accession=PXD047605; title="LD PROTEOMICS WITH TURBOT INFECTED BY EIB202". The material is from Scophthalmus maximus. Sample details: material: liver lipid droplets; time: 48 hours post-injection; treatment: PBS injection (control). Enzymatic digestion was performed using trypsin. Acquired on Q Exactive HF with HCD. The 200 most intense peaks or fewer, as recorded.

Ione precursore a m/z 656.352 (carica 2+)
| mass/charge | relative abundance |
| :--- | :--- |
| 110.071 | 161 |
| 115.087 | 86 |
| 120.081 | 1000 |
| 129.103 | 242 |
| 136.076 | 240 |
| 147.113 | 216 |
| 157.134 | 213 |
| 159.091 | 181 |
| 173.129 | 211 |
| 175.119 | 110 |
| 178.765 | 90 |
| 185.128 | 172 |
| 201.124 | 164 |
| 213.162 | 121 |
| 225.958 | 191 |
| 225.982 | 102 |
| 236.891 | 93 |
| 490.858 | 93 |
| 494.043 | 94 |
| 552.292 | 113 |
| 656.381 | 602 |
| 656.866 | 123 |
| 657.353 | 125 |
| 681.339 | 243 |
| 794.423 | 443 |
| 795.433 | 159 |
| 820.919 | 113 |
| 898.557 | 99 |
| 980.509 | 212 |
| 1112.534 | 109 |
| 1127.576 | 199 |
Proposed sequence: ALFWIEFVMR
Reliability: high
Modifications: none
Molecular formula: C65H94N14O13S
Theoretical neutral mass: 1310.6846 Da
Bonds covered: 6 of 9
Measured neutral mass: 1310.689 Da
Order not fixed by the main ion series: A1-L2, F7-M9
Matched peaks: 175.119 is y1 | 552.292 is y4 | 681.339 is y5 | 794.423 is y6 | 980.509 is y7 | 1127.576 is y8 | 185.128 is b2 | 157.134 is a2 | 120.081 is immonium F | 159.091 is immonium W | 795.433 is y6 13C